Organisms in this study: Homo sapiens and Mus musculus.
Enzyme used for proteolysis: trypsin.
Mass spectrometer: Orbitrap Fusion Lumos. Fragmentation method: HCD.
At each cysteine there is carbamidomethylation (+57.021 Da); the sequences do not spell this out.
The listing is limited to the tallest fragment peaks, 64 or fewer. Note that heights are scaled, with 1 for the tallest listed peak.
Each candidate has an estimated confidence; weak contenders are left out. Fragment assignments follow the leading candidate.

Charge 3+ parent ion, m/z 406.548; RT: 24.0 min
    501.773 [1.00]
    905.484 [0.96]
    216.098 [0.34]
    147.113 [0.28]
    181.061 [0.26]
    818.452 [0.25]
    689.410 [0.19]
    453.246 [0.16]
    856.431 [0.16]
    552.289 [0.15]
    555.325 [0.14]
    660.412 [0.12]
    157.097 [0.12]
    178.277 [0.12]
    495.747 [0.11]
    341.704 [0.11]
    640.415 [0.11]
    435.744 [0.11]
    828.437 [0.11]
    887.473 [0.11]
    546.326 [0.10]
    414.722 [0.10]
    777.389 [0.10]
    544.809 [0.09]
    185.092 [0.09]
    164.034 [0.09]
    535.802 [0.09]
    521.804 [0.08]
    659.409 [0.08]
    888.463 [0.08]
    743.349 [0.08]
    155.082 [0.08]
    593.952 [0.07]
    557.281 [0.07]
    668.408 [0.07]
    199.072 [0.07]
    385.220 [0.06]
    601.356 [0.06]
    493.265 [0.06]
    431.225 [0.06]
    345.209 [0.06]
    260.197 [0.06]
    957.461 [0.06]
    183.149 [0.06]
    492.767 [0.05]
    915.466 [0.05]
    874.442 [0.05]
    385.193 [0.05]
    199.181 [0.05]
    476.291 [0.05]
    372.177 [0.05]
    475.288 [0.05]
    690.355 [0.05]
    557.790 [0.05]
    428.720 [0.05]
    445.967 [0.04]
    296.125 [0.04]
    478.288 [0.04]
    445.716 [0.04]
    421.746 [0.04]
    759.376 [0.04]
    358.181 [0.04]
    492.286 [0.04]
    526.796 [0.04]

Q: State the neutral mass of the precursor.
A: (m/z − 1.00728) × 3 = 1216.622 Da.

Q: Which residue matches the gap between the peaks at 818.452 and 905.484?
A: Observed difference: 87.032. Matching residue: serine (S). Residue mass: 87.032.

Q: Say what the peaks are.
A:
147.113	y1
157.097	int(PS-28)
185.092	int(PS)
199.072	b2-17
216.098	b2
260.197	y2
296.125	b3-17
345.209	y5^2+
453.246	y7^2+
492.767	y8-18^2+
493.265	y8-17^2+
501.773	y8^2+
689.410	y5
743.349	int(PSESRW)
818.452	y6
887.473	y7-18
888.463	y7-17
905.484	y7

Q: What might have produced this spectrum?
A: SQPSESRWLK, 0.99

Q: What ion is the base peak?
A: The ion observed at m/z 501.773 is y8^2+. It represents the last 8 residues (PSESRWLK), charge 2+.

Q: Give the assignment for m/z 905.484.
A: m/z 905.484 = y7; the last 7 residues (SESRWLK), charge 1+.

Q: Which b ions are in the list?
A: b2.